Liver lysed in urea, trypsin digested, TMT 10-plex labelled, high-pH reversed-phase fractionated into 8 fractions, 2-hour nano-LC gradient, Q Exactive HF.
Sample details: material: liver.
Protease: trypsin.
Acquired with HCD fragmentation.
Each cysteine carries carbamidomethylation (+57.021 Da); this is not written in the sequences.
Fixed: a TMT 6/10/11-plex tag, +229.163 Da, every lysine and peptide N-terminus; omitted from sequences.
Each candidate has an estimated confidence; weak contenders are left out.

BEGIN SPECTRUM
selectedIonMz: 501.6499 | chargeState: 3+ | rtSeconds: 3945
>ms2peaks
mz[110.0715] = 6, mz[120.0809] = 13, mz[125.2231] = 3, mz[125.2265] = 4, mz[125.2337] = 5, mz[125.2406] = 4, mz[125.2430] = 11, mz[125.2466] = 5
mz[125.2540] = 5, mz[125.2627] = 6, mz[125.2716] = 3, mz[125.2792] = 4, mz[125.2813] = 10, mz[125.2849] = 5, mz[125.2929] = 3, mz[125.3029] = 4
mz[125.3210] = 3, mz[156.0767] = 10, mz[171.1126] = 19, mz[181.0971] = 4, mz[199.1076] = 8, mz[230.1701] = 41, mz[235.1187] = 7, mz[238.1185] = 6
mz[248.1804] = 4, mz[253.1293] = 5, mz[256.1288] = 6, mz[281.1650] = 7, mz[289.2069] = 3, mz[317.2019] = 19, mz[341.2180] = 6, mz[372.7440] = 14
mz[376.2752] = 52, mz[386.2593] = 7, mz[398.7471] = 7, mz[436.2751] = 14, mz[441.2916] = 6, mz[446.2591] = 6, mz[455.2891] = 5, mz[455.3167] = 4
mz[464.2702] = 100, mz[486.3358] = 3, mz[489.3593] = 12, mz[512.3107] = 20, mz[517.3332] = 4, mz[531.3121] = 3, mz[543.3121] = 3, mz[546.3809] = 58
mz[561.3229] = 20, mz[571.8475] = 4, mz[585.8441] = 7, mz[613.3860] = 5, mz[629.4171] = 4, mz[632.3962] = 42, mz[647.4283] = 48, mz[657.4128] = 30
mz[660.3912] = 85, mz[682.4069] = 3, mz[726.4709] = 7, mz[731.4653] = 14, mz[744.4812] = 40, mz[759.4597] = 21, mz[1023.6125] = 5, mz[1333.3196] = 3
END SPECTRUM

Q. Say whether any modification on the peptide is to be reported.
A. No reportable modification.

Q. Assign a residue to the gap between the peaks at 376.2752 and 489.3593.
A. A residue mass of 113.0841, that of leucine or isoleucine (L/I), matches the observed gap of 113.0841.

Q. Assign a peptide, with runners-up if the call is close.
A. SFPVVPTGIK (very high, 99%)

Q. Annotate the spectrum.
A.
y1 +K 376.2752
y2 +I 489.3593
y3 +G 546.3809
y4 +T 647.4283
y5 +P 744.4812
y5^2 372.7440
b1 +S 317.2019
b2 +F 464.2702
b3 +P 561.3229
b4 +V 660.3912
b5 +V 759.4597
y4-H2O 629.4171
y5-H2O 726.4709
b2-H2O 446.2591
b3-H2O 543.3121
a1 289.2069
a2 436.2751
a4 632.3962
a5 731.4653
int(GI) 171.1126
int(PT-H2O) 181.0971
int(PT) 199.1076
int(PTG-H2O) 238.1185
int(PTG) 256.1288
Imm-F 120.0809
whole tag 230.1701

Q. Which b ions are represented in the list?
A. b1, b2, b3, b4 and b5.